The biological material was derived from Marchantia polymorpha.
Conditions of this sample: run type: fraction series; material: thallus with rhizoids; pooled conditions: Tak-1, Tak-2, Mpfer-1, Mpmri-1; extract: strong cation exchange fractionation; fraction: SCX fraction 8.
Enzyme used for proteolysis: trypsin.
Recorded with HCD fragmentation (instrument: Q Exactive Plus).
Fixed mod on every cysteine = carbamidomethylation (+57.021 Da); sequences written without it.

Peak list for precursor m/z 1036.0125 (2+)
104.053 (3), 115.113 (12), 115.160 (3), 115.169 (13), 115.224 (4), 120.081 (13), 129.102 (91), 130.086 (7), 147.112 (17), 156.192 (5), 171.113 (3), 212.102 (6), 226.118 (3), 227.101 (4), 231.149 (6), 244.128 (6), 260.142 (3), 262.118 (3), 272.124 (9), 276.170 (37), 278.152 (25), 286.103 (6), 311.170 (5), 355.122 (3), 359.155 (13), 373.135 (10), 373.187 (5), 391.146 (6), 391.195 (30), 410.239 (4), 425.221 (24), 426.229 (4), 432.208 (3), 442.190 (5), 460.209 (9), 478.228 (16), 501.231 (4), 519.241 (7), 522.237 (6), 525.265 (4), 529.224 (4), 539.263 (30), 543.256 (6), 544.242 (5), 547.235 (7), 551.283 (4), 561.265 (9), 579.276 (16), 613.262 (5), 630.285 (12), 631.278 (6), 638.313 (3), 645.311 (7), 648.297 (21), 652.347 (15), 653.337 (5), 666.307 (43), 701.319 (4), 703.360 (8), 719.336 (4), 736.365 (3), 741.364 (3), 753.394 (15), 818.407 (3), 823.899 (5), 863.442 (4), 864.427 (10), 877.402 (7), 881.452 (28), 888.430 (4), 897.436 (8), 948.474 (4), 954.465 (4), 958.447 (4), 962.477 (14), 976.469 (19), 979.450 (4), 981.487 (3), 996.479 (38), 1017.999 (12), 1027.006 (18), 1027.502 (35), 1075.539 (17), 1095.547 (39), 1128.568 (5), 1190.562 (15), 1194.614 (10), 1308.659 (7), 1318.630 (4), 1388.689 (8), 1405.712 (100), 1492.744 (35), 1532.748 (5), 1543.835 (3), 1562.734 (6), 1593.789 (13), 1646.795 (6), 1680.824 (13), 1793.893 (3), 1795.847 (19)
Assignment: FKDSTSPNVVDQTLNFMK (confidence 0.99)
Modified residues: none | Theoretical neutral mass: 2070.0092 Da | Precursor error: +0.6 ppm | Cleavages seen: 17 of 17 | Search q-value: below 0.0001 | Observed mass: 2070.010 Da | Order not fixed by the main ion series: none
Marked peaks:
1405.71	y12
129.10	y1-18
666.31	b6
1095.55	y9
996.48	y8
276.17	b2
1492.74	y13
1027.50	precursor-17^2+
391.20	b3
539.26	y4
881.45	y7
278.15	y2
425.22	y3
648.30	b6-18
976.47	b9
1795.85	y16
1027.01	precursor-18^2+
147.11	y1
1075.54	b10
478.23	b4
579.28	b5
1190.56	b11
753.39	y6
652.35	y5
962.48	y17^2+
1680.82	y15
1593.79	y14
120.08	Imm-F
864.43	y7-17
1194.61	y10
561.27	b5-18
897.44	b16^2+
1388.69	y12-17
703.36	y12^2+
1308.66	y11
130.09	y1-17
877.40	b8
212.10	internal PN
522.24	y4-17
391.15	internal DSTS
1646.80	b15
244.13	internal KD
1532.75	b14
373.19	b3-18
311.17	internal PNV
823.90	b15^2+
888.43	b16-18^2+
1318.63	b12
525.27	internal PNVVD
948.47	a9
979.45	y8-17
551.28	a5
863.44	y7-18
410.24	internal PNVV
262.12	internal NF
638.31	a6
260.14	y2-18
104.05	Imm-M
432.21	internal KDST
736.37	y6-17